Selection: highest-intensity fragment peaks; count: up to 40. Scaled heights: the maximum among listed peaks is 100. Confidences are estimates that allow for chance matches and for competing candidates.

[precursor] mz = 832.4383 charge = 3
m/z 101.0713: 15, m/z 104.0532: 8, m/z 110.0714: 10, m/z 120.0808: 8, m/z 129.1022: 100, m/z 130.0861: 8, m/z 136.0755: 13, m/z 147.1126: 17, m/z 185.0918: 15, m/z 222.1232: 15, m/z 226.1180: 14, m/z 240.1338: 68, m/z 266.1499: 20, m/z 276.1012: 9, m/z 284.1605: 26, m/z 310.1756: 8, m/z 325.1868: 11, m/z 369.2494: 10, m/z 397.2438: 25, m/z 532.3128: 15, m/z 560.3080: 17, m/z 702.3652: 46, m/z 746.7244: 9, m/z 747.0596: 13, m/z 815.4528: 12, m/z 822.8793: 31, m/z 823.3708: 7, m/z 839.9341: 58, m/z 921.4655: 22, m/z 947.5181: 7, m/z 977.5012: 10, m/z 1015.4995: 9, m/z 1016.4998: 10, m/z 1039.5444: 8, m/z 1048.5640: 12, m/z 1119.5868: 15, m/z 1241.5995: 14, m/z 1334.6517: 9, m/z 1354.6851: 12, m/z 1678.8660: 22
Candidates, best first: {"EKPSVLYPQVLSDSHLPEESLK": "90%"}
Mods: none | Precursor mass error: -1.0 ppm | Matched intensity: 78% | Bonds covered: 9 of 21 | Species: Homo sapiens | Measured neutral mass: 2494.293 Da
Interpreted peaks:
| m/z | ion |
|---|---|
| 101.0713 | Q immonium |
| 110.0714 | H immonium |
| 129.1022 | y1-H2O |
| 130.0861 | y1-NH3 |
| 136.0755 | Y immonium |
| 147.1126 | y1 |
| 185.0918 | int PS |
| 226.1180 | int PQ |
| 240.1338 | b2-H2O |
| 266.1499 | int PSV-H2O |
| 284.1605 | int PSV |
| 325.1868 | int PQV |
| 397.2438 | int PSVL |
| 560.3080 | int PSVLY |
| 702.3652 | y6 |
| 746.7244 | y20+++ |
| 747.0596 | y20+++ iso1 |
| 815.4528 | y7 |
| 839.9341 | y15++ |
| 921.4655 | y16++ |
| 1039.5444 | y9 |
| 1119.5868 | y20++ |
| 1241.5995 | y11 |
| 1354.6851 | y12 |
| 1678.8660 | y15 |

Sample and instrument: Material from Homo sapiens was analysed. Recorded for this sample: material: ejaculated spermatozoa. Cleaved with trypsin. Fragmentation | HCD.